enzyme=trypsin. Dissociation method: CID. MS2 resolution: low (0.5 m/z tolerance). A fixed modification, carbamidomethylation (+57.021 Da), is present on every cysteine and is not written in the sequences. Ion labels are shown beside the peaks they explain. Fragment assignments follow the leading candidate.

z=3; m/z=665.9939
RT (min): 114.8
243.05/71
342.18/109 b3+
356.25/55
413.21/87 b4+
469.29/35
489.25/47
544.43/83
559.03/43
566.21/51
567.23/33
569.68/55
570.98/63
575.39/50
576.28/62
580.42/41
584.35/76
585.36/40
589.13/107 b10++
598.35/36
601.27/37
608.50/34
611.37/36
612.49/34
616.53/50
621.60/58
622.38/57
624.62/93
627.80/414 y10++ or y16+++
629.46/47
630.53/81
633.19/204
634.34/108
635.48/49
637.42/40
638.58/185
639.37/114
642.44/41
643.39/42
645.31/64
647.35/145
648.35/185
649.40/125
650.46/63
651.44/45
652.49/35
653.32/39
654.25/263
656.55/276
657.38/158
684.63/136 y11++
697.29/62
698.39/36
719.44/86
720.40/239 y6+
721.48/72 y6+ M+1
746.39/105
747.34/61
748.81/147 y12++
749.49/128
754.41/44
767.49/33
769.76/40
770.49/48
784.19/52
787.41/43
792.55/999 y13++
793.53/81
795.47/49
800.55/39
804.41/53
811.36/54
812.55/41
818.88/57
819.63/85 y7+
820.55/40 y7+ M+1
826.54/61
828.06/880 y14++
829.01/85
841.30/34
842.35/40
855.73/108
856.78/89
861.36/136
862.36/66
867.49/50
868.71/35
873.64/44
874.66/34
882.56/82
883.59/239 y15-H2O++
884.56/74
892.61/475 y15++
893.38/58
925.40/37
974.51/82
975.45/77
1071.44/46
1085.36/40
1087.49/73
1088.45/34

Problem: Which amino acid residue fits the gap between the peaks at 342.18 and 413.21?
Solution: With a residue mass of 71.04, alanine (A) matches the gap of 71.03.

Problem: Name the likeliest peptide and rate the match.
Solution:
* DPEASENDRYVALEFLK | 99%

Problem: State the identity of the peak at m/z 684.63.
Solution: m/z 684.63 represents y11++, namely the last 11 residues (NDRYVALEFLK), charge 2+.

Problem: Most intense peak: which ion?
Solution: Peak at m/z 792.55, assigned y13++: the last 13 residues (SENDRYVALEFLK), charge 2+.